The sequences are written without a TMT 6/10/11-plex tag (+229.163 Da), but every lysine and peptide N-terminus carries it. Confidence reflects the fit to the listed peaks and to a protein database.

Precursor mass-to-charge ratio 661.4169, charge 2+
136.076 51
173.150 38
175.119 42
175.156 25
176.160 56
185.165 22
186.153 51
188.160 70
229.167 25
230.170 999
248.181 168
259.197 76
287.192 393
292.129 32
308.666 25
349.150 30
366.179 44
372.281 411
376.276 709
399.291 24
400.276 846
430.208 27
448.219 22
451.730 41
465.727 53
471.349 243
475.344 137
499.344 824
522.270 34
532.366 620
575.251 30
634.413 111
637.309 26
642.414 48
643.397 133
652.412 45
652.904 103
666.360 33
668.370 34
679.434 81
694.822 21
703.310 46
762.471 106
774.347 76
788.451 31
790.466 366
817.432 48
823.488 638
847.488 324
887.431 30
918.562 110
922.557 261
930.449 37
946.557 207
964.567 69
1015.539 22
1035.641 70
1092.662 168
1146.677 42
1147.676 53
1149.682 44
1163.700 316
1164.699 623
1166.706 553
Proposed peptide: GLVYQGVK (firm)
Calculated monoisotopic mass: 1320.8171 Da | Mass error: +1.6 ppm | Explained intensity: 71% | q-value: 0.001 | Protein's organism: Drosophila melanogaster | Neutral mass: 1320.819 Da | Order not shown by the fragments: Y4-Q5
Fragment ions: 136.08 (Y immonium), 230.17 (whole tag), 259.20 (a1+), 287.19 (b1+), 292.13 (internal YQ), 349.15 (internal YQG), 372.28 (a2+), 376.28 (y1+), 400.28 (b2+), 448.22 (internal VYQG), 471.35 (a3+), 475.34 (y2+), 499.34 (b3+), 532.37 (y3+), 642.41 (y4-H2O+), 643.40 (y4-NH3+), 652.41 (precursor-H2O++), 652.90 (precursor-NH3++), 762.47 (a5+), 790.47 (b5+), 823.49 (y5+), 847.49 (b6+), 918.56 (a7+), 922.56 (y6+), 946.56 (b7+), 1035.64 (y7+)

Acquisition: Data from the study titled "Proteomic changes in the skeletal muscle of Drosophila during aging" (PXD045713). Sample source (organism): Drosophila melanogaster. Sample details: run type: fraction series; strain: w1118; material: thorax (skeletal muscle), male; mixed conditions: age 1 week and 8 weeks; fraction: 7. Digested with trypsin. Instrument = Orbitrap Fusion; fragmentation = HCD.